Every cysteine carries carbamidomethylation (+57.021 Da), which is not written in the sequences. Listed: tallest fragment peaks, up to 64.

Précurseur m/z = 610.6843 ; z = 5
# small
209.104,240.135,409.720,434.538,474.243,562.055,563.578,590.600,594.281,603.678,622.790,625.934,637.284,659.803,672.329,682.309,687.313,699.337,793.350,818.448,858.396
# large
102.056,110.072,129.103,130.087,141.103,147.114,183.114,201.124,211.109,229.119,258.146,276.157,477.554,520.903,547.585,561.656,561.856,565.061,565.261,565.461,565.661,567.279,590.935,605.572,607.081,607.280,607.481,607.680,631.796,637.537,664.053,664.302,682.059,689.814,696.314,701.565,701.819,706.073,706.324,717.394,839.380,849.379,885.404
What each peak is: y1 +K at 147.114; y2 +E at 276.157; y6 at 717.394; y7 +T at 818.448; y7(2+) at 409.720; y8(2+) +E at 474.243; y10(2+) +GE at 567.279; y11(2+) +E at 631.796; y12(2+) +E at 696.314; y22(3+) at 839.380; y25(5+) +PAH at 565.061; b2 +EV at 229.119; y1-H2O at 129.103; y1-NH3 at 130.087; y2-H2O at 258.146; y11-H2O(2+) at 622.790; y12-H2O(2+) at 687.313; b2-H2O at 211.109; b13-H2O(2+) at 699.337; b16-H2O(2+) at 885.404; a1 at 102.056; a2 at 201.124; parent-H2O(5+) at 607.081; parent-NH3(5+) at 607.280; H immonium at 110.072; y25(5+)+i at 565.261; y25(5+)+2i at 565.461; y25(5+)+3i at 565.661; parent-NH3(5+)+i at 607.481; parent-NH3(5+)+2i at 607.680
Rank 1: EVPAHSTEVGRDHNEEEGEETGLRDEK (fairly high)
Mass error: +6.4 ppm; Protein match: Leucine-rich repeat flightless-interacting protein 1 (LRRFIP1, Q32MZ4); Position in protein: 486-512; Neutral mass: 3048.385 Da; Order not shown by the fragments: E1-V2, P3-H5, S6-E15, G18-E19, G22-D25

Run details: Material from Homo sapiens was analysed. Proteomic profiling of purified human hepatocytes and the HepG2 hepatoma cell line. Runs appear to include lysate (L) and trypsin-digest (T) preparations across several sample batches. Sample conditions: method: Q Exactive, LC-MS/MS. For digestion, trypsin was used. Spectra were acquired by HCD fragmentation.